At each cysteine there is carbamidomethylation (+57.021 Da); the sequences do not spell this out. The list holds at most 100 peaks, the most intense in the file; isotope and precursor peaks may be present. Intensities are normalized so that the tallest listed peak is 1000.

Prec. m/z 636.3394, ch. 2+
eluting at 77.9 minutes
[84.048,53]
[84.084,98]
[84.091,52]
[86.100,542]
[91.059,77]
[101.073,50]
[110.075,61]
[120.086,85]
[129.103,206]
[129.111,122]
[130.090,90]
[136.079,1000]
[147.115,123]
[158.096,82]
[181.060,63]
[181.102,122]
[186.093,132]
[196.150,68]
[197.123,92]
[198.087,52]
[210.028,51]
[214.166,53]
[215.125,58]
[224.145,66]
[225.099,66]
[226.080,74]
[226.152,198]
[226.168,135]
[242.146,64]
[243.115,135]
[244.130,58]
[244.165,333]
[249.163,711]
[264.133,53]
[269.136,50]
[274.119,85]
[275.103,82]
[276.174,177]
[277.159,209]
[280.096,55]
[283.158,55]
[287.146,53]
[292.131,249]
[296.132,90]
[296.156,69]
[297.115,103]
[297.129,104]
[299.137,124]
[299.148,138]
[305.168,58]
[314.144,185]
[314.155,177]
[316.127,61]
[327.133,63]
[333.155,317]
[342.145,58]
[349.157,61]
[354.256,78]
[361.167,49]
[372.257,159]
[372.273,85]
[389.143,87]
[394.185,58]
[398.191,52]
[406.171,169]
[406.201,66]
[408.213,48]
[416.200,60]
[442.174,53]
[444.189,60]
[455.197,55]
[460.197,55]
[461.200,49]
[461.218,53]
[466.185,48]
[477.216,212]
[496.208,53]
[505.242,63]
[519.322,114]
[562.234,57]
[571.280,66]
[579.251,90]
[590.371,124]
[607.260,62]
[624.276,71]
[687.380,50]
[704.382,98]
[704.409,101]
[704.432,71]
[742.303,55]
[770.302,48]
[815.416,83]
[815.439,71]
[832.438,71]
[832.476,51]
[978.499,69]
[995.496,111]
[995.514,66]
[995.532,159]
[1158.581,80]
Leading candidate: IYYQNAFKPK
Estimated confidence: very high, 99%
Formula: C62H90N14O15
Theoretical neutral mass: 1270.6710 Da
Share of listed intensity explained: 30%
Cleavages seen: 9 of 9
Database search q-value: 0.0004
Precursor neutral mass: 1270.664 Da
Ions assigned:
101.073 → imm Q
129.103 → y1-H2O
147.115 → y1
244.165 → y2
249.163 → a2
277.159 → b2
314.144 → internal QNA
333.155 → internal NAF
372.257 → y3
406.171 → internal YQN
519.322 → y4
571.280 → y9-NH3++
590.371 → y5
687.380 → y6-NH3
704.409 → y6
815.439 → y7-NH3
832.476 → y7
978.499 → y8-NH3
995.532 → y8
1158.581 → y9

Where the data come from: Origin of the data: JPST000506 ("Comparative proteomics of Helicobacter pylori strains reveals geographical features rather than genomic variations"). Sample conditions: organism: Helicobacter pylori. The digestion used trypsin.